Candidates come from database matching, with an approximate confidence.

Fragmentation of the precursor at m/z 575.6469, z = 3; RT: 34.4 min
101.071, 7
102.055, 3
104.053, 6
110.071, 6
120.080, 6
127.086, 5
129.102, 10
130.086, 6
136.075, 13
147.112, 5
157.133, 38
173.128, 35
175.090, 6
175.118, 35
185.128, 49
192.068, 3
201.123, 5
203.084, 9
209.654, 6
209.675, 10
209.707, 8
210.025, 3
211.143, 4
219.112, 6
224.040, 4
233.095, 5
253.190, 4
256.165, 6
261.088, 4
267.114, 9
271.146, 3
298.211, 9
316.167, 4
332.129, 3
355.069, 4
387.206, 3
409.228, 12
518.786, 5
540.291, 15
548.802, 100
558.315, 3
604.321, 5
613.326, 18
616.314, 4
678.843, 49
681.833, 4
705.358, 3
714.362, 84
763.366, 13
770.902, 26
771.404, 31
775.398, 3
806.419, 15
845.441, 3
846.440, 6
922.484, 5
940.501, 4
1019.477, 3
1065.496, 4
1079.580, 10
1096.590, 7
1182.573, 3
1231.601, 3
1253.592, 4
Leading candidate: LAIAMEPGTYIRPHR (confident)
Molecular formula: C77H125N23O20S | Explained intensity: 73% | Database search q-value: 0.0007 | Observed mass: 1723.919 Da
Fragment ions: 548.802 is y9(2+), 714.362 is y12(2+), 678.843 is y11(2+), 185.128 is b2, 157.133 is a2, 175.118 is y1, 771.404 is y13(2+)+i, 770.902 is y13(2+), 613.326 is y10(2+), 806.419 is y14(2+), 540.291 is y9-NH3(2+), 136.075 is imm(Y), 409.228 is y3, 1079.580 is y9-NH3, 298.211 is b3, 203.084 is int. AM, 1096.590 is y9, 256.165 is int. AIA, 175.090 is int. AM-CO, 110.071 is imm(H), 104.053 is imm(M), 604.321 is y10-H2O(2+), 233.095 is int. ME-CO, 316.167 is int. IAM, 261.088 is int. ME, 332.129 is int. AME, 705.358 is y12-H2O(2+), 102.055 is imm(E), 387.206 is int. AIAM

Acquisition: The digesting enzyme was trypsin. What were the spectra measured on? Q Exactive HF.